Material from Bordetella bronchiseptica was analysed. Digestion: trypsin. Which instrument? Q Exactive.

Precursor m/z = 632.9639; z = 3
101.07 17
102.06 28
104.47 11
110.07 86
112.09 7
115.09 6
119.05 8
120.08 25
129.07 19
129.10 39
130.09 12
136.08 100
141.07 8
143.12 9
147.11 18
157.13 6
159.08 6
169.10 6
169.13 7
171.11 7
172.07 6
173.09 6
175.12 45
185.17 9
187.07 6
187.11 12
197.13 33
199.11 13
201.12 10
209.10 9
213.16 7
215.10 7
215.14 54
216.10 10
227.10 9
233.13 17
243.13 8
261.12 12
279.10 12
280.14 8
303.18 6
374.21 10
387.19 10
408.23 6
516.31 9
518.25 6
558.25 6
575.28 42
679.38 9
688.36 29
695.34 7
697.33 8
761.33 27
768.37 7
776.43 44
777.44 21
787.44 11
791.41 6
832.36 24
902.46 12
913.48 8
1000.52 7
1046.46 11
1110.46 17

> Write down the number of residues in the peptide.
A total of 16 residues.

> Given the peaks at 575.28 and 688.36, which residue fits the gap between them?
The gap comes to 113.08. The residue that fits is leucine or isoleucine (L/I), residue mass 113.08.

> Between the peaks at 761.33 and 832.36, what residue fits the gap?
Measured gap 71.03 versus residue mass 71.04: a match to alanine (A).

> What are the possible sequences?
{"M(ox)RDVNEAYDVLGNQEK": "very high"}

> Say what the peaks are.
101.07 immonium Q
102.06 immonium E
112.09 immonium R-NH3
129.10 y1-H2O
130.09 y1-NH3
136.08 immonium Y
147.11 y1
387.19 y3-NH3
518.25 b4
558.25 y5-NH3
575.28 y5
688.36 y6
697.33 b6-CH4SO
761.33 b6
787.44 y7
832.36 b7
902.46 y8
1046.46 b9-CH4SO
1110.46 b9

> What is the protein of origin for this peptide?
DnaJ C-terminal domain protein (L490_1161, A0ABR4R8S6), residues 46 to 61.

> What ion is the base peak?
At m/z 136.08: immonium Y, corresponding to the immonium ion of tyrosine.

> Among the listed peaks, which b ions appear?
b4, b6, b7 and b9.

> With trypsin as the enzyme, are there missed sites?
1, C-terminal to R2.